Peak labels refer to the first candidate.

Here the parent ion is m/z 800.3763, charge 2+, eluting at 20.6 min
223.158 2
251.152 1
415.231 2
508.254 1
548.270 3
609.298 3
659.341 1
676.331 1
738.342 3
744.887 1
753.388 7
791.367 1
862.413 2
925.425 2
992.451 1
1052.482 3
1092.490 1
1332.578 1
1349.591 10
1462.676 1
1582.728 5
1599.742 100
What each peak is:
| m/z | ion |
|---|---|
| 548.270 | y5 |
| 676.331 | y6 |
| 862.413 | y7 |
| 1092.490 | y9 |
| 1349.591 | y11 |
| 1462.676 | y12 |
| 251.152 | b2 |
| 508.254 | b4 |
| 609.298 | b5 |
| 738.342 | b6 |
| 1052.482 | b8 |
| 1332.578 | y11-NH3 |
| 223.158 | a2 |
| 791.367 | parent-H2O++ |
| 1599.742 | parent |
Best hit: HIQETEWQSQEGK (confident, 99%)
Molecular formula: C68H102N20O25
Calculated monoisotopic mass: 1598.7325 Da
Bonds covered: 7 of 12
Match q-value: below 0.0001
Protein: SPARC-like protein 1 (SPARCL1, Q14515)
Residues: 287-299
Taxon: Homo sapiens

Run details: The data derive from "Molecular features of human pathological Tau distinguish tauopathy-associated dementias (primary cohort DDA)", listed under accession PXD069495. Sample from Homo sapiens. Conditions of this sample: material: cerebral cortex; clinical group: Alzheimer disease; extract: sarkosyl-insoluble fraction. Digested with trypsin. Mass spectrometer: timsTOF Pro.